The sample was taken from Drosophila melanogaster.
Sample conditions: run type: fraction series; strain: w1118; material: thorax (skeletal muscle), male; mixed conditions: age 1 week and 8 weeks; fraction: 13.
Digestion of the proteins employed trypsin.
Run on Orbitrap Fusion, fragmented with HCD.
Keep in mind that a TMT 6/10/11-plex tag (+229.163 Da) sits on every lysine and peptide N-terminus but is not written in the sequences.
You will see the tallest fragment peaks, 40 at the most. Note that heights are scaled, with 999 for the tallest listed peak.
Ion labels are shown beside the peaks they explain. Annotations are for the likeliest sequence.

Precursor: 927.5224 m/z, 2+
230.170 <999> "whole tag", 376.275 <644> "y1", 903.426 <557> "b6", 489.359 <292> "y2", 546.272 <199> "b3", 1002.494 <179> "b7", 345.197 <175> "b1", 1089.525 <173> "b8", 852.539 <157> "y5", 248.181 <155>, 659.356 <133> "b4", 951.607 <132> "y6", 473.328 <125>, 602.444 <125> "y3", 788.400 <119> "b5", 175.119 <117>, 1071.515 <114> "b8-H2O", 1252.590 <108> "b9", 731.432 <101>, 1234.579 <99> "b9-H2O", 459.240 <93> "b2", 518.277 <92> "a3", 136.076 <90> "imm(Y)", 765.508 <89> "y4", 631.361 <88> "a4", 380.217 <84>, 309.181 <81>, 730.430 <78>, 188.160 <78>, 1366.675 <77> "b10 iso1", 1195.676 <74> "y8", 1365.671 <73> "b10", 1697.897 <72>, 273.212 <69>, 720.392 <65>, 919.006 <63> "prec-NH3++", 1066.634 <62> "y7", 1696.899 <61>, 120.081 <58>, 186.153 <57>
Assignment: DNSIEDVSYILK
ID confidence: highly likely, 90%
Formula: C77[13C]8H138N16[15N]2O27; Theoretical neutral mass: 1853.0188 Da; Error: +6.2 ppm; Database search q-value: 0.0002; Protein's organism: Drosophila melanogaster; Neutral mass: 1853.030 Da; Order taken from the database: none